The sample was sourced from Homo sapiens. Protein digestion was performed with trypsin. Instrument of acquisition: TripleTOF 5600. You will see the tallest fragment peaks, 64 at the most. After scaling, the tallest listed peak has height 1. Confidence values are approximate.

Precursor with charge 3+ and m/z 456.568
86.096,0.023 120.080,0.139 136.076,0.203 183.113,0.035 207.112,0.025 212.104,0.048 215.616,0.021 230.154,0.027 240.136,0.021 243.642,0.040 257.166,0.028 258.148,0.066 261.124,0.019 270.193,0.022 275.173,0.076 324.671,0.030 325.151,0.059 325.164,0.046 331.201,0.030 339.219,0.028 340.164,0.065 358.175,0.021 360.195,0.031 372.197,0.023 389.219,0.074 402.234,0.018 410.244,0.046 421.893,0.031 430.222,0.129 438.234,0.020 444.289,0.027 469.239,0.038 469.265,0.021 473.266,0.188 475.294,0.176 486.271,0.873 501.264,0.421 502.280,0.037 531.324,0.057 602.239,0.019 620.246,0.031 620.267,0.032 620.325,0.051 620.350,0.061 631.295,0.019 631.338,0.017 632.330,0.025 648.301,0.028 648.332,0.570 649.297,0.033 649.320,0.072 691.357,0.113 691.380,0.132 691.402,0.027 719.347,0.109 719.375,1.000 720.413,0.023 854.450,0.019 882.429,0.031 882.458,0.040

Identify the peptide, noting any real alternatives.
  RLC[Carbamidomethyl]AFAYPNQK | 99%

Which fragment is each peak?
275.173 → y2
389.219 → y3
486.271 → y4
243.642 → y4^2
649.320 → y5
325.164 → y5^2
270.193 → b2
430.222 → b3
215.616 → b3^2
501.264 → b4
648.332 → b5
324.671 → b5^2
719.375 → b6
360.195 → b6^2
882.429 → b7
258.148 → y2-NH3
372.197 → y3-NH3
469.239 → y4-NH3
631.295 → b5-NH3
402.234 → a3
473.266 → a4
691.380 → a6
212.104 → internal-PN
261.124 → internal-YP
340.164 → internal-PNQ
86.096 → immonium L/I
120.080 → immonium F
136.076 → immonium Y

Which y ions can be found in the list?
y2, y3, y4 and y5.

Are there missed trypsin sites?
After R1; 1 in total.

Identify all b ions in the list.
b2, b3, b4, b5, b6 and b7.